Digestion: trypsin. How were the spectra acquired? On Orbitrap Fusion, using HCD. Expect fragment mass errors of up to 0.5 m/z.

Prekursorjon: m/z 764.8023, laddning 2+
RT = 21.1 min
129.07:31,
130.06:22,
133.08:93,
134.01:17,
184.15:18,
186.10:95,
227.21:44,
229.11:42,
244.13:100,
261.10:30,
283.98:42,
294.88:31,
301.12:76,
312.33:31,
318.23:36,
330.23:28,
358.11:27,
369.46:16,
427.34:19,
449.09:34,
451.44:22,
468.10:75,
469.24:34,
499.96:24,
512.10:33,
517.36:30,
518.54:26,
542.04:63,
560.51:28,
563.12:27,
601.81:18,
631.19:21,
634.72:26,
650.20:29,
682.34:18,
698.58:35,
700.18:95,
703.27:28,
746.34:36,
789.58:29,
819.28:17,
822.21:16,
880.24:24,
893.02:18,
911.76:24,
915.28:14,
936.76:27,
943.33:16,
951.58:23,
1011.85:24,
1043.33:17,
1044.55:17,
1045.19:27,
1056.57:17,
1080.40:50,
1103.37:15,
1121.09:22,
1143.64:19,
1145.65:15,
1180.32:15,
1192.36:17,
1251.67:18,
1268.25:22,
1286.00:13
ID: GAAGTQYDDSNMGQN
Chance of being right: 99%
Formula: C59H89N19O27S
Calculated mass: 1527.5896 Da
Precursor error: +0.3 ppm
Bond coverage: 10 of 14
Peptide ends: one end was not made by the enzyme
Residues whose order the peaks leave open: G1-A2, A3-T5
Ions assigned:
- y1, 133.08
- y2, 261.10
- y3, 318.23
- y4, 449.09
- y5, 563.12
- y6, 650.20
- y8, 880.24
- y9, 1043.33
- b2, 129.07
- b5, 358.11
- b11, 1080.40
- y3-NH3, 301.12
- b7-H2O, 631.19
- b8-H2O, 746.34
- a4, 229.11
- a5, 330.23